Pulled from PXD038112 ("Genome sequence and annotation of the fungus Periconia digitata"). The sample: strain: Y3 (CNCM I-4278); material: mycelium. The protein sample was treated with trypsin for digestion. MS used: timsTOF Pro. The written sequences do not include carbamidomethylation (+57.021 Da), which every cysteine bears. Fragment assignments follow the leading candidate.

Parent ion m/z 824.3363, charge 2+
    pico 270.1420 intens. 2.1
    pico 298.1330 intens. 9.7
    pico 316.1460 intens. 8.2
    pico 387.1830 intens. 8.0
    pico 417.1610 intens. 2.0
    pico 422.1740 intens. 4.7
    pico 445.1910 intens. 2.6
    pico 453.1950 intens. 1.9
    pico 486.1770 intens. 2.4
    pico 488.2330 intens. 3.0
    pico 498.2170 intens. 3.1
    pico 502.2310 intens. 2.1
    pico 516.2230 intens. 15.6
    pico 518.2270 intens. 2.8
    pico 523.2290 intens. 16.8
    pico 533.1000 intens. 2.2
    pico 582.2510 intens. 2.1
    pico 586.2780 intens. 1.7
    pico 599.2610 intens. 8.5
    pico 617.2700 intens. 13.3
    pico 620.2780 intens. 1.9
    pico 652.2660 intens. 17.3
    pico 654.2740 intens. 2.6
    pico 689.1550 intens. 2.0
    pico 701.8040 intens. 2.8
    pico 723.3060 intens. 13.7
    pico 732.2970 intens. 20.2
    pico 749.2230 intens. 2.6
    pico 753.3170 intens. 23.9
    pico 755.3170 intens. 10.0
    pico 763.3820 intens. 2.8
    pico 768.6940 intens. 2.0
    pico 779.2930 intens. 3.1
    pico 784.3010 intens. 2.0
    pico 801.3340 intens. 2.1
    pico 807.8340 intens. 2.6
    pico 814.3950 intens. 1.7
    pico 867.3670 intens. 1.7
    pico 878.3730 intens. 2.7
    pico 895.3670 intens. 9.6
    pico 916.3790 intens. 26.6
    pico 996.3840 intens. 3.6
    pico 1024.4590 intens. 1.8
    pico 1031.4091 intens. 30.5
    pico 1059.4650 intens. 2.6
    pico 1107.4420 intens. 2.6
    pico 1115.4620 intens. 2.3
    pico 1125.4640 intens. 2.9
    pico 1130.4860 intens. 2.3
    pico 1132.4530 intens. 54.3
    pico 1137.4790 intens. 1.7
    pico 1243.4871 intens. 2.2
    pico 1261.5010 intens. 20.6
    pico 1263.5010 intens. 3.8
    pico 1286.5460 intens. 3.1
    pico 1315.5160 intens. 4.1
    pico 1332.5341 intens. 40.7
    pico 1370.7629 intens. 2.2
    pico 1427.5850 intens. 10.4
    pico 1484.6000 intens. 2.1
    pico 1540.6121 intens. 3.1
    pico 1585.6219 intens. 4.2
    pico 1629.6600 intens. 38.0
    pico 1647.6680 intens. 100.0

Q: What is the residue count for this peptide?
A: Its length is 14 residues.

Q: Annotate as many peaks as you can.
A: 422.1740 (y3 +CSR); 523.2290 (y4 +T); 652.2660 (y5 +E); 753.3170 (y6 +T); 916.3790 (y7 +Y); 1031.4091 (y8 +D); 1132.4530 (y9 +T); 1261.5010 (y10 +E); 1332.5341 (y11 +A); 723.3060 (y12^2 +I); 316.1460 (b3 +DSI); 387.1830 (b4 +A); 516.2230 (b5 +E); 617.2700 (b6 +T); 732.2970 (b7 +D); 895.3670 (b8 +Y); 1125.4640 (b10 +TE); 1243.4871 (y10-H2O); 1315.5160 (y11-NH3); 1427.5850 (y12-H2O); 498.2170 (b5-H2O); 599.2610 (b6-H2O); 1107.4420 (b10-H2O); 488.2330 (a5); 867.3670 (a8); 1647.6680 (p); 417.1610 (int AETD)

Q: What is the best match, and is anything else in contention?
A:
#1 DSIAETDYTETCSR [0.99]

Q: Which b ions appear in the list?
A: b3, b4, b5, b6, b7, b8 and b10.

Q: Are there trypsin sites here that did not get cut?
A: The peptide contains none.